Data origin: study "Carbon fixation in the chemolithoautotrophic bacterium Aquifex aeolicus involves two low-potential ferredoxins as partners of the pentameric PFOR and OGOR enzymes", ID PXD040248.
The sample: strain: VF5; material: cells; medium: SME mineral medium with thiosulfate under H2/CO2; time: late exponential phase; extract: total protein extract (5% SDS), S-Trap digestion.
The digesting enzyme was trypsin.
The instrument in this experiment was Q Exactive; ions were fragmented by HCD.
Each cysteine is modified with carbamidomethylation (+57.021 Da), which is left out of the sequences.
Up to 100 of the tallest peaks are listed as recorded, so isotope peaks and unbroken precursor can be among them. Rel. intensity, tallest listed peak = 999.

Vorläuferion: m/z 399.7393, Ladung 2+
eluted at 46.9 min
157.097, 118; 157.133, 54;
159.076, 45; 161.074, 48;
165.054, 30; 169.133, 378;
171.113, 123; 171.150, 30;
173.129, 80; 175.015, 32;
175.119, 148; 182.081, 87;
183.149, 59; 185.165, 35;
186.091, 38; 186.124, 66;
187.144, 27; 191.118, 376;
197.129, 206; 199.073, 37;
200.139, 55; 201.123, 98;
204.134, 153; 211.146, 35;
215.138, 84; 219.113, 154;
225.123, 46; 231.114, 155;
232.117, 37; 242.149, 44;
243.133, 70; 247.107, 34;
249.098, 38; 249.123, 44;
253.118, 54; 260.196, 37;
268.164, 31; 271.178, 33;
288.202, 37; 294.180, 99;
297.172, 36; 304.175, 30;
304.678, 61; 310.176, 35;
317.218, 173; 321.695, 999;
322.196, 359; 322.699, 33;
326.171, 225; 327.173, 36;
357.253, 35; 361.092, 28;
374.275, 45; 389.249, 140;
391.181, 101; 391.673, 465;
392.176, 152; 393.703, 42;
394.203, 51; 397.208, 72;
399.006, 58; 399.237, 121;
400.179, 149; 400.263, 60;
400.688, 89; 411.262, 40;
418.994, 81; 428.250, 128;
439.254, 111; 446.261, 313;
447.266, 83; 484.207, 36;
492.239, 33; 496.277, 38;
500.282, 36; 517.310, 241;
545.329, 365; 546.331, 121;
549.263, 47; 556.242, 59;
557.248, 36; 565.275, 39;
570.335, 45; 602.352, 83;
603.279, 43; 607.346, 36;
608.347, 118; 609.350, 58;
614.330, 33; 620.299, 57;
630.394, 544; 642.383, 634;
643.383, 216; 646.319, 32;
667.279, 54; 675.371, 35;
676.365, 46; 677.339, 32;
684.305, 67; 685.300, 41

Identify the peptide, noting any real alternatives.
  GVPVELGK (firm)

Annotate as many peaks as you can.
y2 at 204.134 | y3 at 317.218 | y4 at 446.261 | y5 at 545.329 | y6 at 642.383 | y6++ at 321.695 | b2 at 157.097 | y2-H2O at 186.124 | y4-H2O at 428.250 | internal PVE at 326.171 | internal PVEL at 439.254 | internal PVELG at 496.277 | y6++ isotope at 322.196 | y6++ 2nd isotope at 322.699 | internal PVE isotope at 327.173 | y4 isotope at 447.266 | y5 isotope at 546.331 | y6 isotope at 643.383

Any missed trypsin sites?
Zero missed sites.